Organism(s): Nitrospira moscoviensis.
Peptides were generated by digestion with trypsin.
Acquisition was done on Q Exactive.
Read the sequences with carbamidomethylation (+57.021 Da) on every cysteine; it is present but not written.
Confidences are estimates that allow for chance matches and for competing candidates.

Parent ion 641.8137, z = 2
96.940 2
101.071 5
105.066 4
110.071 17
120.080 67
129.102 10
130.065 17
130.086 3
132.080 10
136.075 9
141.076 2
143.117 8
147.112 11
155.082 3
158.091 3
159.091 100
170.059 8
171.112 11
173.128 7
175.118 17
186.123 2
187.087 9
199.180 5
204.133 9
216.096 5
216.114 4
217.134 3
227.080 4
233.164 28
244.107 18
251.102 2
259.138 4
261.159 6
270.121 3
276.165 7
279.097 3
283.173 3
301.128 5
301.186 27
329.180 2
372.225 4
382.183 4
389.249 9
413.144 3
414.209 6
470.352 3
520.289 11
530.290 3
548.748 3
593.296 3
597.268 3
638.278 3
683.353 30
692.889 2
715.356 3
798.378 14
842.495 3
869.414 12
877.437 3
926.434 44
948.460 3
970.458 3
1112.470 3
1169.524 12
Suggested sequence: LGWGADYMLTR (99%)
Modifications: none
Chemical formula: C58H87N15O16S
Theoretical neutral mass: 1281.6176 Da
Precursor neutral mass: 1281.613 Da
Identified fragments:
175.118	y1 +R
276.165	y2 +T
389.249	y3 +L
520.289	y4 +M
683.353	y5 +Y
798.378	y6 +D
869.414	y7 +A
926.434	y8 +G
1169.524	y10 +GW
171.112	b2 +LG
414.209	b4 +WG
158.091	y1-NH3
259.138	y2-NH3
372.225	y3-NH3
143.117	a2
216.114	int. GW-CO
244.107	int. GW
251.102	int. DY-CO
279.097	int. DY
301.128	int. GWG
136.075	immonium Y
159.091	immonium W